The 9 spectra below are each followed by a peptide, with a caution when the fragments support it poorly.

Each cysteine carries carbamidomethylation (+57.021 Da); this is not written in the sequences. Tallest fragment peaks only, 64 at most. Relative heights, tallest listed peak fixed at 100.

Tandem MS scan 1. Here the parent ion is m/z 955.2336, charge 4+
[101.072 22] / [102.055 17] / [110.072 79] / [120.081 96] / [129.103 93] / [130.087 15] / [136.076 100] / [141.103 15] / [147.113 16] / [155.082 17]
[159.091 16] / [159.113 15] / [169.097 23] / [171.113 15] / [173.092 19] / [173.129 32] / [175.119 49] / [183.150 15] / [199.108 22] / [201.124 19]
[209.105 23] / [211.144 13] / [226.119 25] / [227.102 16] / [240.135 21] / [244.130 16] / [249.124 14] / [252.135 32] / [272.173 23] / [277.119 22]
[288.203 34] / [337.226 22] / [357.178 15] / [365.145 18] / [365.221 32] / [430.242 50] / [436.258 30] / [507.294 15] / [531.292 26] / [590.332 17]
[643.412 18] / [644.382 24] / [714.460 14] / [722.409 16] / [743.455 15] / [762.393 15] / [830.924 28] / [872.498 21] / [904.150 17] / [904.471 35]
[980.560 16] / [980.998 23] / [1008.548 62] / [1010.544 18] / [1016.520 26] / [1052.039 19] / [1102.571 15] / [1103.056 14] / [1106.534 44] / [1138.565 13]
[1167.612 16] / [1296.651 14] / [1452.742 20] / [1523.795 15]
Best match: unidentified

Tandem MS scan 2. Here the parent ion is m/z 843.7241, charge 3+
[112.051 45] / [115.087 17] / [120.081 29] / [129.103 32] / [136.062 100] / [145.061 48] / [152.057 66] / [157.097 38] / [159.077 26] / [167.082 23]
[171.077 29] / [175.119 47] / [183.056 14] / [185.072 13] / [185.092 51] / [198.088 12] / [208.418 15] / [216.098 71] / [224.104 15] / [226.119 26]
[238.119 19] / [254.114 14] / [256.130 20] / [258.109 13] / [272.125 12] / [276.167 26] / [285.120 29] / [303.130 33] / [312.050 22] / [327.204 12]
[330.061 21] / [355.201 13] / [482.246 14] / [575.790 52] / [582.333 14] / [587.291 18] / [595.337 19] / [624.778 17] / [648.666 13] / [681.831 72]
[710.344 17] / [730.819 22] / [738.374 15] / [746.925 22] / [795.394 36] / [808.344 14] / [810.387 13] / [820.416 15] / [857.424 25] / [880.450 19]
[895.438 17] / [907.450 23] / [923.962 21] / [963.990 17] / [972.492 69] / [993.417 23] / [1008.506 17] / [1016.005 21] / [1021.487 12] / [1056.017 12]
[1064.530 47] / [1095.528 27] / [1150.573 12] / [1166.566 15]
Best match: no confident match

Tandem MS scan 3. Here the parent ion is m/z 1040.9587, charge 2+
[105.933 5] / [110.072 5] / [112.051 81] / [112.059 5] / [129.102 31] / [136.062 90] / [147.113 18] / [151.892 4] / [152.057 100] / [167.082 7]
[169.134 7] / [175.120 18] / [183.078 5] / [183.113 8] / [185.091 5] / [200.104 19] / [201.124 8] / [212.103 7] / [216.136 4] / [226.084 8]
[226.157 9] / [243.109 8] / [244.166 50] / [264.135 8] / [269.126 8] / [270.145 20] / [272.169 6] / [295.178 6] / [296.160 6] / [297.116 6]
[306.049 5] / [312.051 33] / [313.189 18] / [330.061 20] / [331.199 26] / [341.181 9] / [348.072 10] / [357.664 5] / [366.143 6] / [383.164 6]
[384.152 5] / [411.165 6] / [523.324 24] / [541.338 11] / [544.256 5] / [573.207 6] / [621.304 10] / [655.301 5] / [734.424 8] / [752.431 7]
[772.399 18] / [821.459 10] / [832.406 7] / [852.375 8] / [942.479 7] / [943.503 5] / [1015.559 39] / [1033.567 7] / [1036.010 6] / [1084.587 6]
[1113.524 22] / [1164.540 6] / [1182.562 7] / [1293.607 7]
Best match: not identified

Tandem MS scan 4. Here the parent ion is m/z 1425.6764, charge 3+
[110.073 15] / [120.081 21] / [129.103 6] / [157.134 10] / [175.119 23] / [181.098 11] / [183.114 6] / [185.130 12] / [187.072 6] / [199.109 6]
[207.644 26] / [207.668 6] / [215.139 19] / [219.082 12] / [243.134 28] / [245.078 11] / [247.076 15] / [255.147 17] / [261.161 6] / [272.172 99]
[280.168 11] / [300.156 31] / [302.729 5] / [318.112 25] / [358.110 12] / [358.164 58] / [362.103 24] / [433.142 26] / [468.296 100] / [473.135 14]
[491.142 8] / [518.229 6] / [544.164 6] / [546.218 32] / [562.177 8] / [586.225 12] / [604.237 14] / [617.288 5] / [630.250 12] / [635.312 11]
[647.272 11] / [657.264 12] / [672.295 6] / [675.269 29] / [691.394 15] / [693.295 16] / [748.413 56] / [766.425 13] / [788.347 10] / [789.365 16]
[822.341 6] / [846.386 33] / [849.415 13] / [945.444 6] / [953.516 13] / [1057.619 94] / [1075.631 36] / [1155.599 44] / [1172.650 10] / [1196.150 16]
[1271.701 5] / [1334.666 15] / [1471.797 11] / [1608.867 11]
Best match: no reliable match

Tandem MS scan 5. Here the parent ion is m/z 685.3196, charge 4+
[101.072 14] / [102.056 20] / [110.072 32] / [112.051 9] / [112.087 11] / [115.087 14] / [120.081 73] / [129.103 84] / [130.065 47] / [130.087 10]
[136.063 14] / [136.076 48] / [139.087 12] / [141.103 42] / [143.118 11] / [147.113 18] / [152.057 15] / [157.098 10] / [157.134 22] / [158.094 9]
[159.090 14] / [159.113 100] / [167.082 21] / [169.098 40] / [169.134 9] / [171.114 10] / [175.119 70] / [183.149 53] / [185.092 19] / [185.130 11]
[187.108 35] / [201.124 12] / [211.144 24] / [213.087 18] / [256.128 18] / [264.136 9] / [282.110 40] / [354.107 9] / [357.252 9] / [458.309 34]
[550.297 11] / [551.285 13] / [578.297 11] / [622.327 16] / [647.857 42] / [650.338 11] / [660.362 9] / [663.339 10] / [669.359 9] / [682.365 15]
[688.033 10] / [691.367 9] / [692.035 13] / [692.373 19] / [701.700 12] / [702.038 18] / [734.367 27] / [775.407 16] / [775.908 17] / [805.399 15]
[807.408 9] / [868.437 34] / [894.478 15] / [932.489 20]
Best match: unknown

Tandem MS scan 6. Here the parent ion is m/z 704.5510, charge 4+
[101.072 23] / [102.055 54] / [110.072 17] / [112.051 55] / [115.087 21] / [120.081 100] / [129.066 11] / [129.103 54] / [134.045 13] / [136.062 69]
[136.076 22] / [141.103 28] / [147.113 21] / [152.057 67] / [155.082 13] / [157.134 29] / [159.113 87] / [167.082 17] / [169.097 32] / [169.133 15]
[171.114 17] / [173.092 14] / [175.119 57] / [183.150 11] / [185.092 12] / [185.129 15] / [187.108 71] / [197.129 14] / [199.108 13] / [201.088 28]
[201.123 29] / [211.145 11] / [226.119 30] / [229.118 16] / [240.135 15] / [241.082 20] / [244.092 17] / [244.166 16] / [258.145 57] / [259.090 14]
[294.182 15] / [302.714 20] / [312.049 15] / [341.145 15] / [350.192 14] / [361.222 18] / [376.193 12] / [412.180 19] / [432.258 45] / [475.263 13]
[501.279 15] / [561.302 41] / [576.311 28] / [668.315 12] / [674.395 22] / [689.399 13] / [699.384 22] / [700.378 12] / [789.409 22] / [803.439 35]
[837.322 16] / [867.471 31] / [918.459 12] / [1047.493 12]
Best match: not identified

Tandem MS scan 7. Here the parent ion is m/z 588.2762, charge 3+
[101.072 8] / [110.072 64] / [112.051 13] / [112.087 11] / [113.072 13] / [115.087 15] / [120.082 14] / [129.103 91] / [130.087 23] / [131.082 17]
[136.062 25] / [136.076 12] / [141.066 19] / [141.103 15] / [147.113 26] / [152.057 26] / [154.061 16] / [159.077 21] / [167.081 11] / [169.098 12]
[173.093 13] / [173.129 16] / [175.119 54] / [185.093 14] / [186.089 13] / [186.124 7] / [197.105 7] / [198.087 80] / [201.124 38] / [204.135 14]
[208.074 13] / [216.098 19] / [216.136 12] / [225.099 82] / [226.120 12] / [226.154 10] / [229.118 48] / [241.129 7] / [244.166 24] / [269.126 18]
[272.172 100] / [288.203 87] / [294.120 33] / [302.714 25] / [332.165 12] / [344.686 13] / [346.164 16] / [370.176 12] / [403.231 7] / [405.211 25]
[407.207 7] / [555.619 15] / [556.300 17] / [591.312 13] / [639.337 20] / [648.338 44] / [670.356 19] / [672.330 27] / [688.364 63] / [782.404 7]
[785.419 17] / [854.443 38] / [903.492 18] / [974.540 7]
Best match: TGGAT(+79.97)PSHASKPSVGGSGK
Conf.: probable, 90%
Could also be: TGGATPS(+79.97)HASKPSVGGSGK [unlikely, 5%]
The site of the modification is ambiguous.
PTMs: phosphorylation on T5
Ion assignments under the best match: 129.10 is y1-H2O | 198.09 is b3-H2O | 110.07 is H immonium | 688.36 is y8 | 648.34 is y14++ | 147.11 is y1 | 405.21 is y5 | 130.09 is y1-NH3 | 159.08 is b2 | 639.34 is y14-H2O++ | 216.10 is b3 | 670.36 is y8-H2O | 141.07 is b2-H2O | 269.13 is b4-H2O | 903.49 is y10 | 556.30 is y12++ | 131.08 is a2 | 346.16 is b8-H3PO4++ | 555.62 is p-H3PO4+++ | 204.14 is y2 | 344.69 is y8++ | 186.09 is int(GGA) | 591.31 is y7 | 370.18 is b5-H3PO4 | 186.12 is y2-H2O | 782.40 is y18-H3PO4++

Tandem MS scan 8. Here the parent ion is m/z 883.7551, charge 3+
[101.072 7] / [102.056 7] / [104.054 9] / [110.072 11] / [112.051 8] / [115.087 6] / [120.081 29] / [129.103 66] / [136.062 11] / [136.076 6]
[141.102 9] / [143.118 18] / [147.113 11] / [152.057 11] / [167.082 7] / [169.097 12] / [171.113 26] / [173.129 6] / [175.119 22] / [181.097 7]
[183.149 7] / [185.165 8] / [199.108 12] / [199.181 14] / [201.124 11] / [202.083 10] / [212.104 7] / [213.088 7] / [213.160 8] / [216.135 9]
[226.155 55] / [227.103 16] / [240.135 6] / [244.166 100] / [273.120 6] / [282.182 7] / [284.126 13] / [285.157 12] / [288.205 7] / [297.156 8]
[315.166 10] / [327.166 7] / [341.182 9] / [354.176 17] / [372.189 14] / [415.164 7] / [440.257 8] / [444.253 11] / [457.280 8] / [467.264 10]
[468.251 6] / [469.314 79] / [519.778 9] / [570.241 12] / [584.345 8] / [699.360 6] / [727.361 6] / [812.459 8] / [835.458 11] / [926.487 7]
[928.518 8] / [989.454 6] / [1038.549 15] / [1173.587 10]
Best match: unassigned

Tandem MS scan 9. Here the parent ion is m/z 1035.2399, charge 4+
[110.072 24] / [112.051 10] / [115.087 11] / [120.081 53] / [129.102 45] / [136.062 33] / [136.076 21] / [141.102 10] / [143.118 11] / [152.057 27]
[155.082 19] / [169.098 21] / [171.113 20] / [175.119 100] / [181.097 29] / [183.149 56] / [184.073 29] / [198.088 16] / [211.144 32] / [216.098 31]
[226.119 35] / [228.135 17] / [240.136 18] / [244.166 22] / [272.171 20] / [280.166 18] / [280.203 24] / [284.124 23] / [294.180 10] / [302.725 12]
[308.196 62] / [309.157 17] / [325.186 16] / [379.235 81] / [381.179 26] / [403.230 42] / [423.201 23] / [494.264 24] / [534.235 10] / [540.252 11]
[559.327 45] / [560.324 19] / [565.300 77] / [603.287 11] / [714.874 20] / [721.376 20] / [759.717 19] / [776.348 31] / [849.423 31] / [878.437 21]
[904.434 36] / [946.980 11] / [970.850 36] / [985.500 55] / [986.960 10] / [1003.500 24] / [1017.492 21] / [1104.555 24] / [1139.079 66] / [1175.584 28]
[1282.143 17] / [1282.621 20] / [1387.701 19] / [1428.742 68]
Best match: no reliable match

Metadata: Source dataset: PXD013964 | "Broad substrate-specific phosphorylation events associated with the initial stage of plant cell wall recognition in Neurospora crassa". Source organism: Neurospora crassa. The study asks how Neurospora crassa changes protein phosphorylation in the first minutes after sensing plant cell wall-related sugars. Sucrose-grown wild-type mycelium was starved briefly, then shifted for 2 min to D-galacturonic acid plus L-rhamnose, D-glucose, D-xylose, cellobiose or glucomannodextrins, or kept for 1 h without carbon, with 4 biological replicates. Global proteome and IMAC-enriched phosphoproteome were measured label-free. The measurements were made on Q Exactive.